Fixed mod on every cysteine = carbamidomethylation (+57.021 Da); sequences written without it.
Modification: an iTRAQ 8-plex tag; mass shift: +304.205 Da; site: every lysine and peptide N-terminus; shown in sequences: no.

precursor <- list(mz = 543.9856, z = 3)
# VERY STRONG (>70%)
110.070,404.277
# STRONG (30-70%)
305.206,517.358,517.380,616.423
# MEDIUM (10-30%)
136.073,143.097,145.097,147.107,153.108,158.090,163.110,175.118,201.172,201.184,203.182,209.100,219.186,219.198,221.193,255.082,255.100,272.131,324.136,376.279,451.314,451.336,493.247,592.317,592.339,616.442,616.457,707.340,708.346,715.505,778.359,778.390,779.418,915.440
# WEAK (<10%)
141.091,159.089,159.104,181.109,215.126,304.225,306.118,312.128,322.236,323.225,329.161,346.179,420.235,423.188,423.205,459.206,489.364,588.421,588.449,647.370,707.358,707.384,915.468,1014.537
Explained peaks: 175.118 = y1, 346.179 = y3, 493.247 = y4, 592.317 = y5, 707.340 = y6, 778.390 = y7, 915.440 = y8, 404.277 = b1, 517.358 = b2, 616.442 = b3, 715.505 = b4, 158.090 = y1-NH3, 272.131 = y2-NH3, 329.161 = y3-NH3, 376.279 = a1, 489.364 = a2, 181.109 = HA-CO internal, 209.100 = HA internal, 110.070 = Imm-H
Peptide: VLVVHADVFGNR
Estimated confidence: confident, 99%
Modifications: only the fixed ones
Molecular formula: C67[13C]7H120N21[15N]O19
Mass error: +2.7 ppm
Bonds covered: 10 of 11
Observed mass: 1628.935 Da

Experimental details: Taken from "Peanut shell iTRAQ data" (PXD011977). Derived from Arachis hypogaea. The enzyme used for digestion was trypsin. Source instrument: TripleTOF 5600.